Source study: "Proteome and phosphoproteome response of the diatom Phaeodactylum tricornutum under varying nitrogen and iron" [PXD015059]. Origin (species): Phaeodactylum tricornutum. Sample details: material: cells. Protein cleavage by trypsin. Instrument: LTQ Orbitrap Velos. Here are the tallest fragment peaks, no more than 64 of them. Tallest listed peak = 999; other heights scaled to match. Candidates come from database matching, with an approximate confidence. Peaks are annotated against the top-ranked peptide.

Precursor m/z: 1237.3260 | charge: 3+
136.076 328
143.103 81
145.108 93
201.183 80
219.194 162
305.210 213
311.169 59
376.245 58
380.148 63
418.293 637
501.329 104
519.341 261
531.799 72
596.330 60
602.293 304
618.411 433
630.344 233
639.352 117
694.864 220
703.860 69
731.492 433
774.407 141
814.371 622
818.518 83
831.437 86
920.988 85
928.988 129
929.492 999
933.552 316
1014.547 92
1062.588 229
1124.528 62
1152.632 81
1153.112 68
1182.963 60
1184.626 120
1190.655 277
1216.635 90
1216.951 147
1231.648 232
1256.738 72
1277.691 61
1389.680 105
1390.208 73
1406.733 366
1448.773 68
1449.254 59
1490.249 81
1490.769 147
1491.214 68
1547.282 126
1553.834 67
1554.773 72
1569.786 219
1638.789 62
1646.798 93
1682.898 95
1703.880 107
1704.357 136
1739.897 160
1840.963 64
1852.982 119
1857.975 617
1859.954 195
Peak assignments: 929.492 -> y13++; 418.293 -> b1; 814.371 -> y6; 1857.975 -> y13; 731.492 -> b4; 618.411 -> b3; 1406.733 -> b10; 136.076 -> Imm-Y; 933.552 -> b6; 602.293 -> y4; 1190.655 -> b8; 519.341 -> b2; 1231.648 -> precursor-NH3+++; 1062.588 -> b7; 1569.786 -> b11; 305.210 -> whole tag; 1739.897 -> b13; 1490.769 -> y9; 774.407 -> y10++; 1852.982 -> b14; 1389.680 -> b10-NH3; 501.329 -> b2-H2O; 1682.898 -> b12; 1014.547 -> y15++; 831.437 -> y11++; 920.988 -> y13-NH3++; 818.518 -> b5; 1490.249 -> y23++; 1152.632 -> y17++; 1448.773 -> b21++; 1840.963 -> y13-NH3; 1277.691 -> b9; 311.169 -> PVN internal
Putative peptide: (itraq8)-LTVLSDEQSEYIGIPVNGPFK(itraq8)PDTYRY
Confidence: 99%
Modifications: an iTRAQ 8-plex tag on the N-terminus and an iTRAQ 8-plex tag on K21
Elemental formula: C156[13C]14H261N39[15N]2O51
Calculated monoisotopic mass: 3708.9501 Da
Share of listed intensity explained: 72%
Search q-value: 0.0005
Protein match: Adenosylhomocysteinase (PHATRDRAFT_18319, B7FT14)
Location: 455-481
Species: Phaeodactylum tricornutum
Measured neutral mass: 3708.956 Da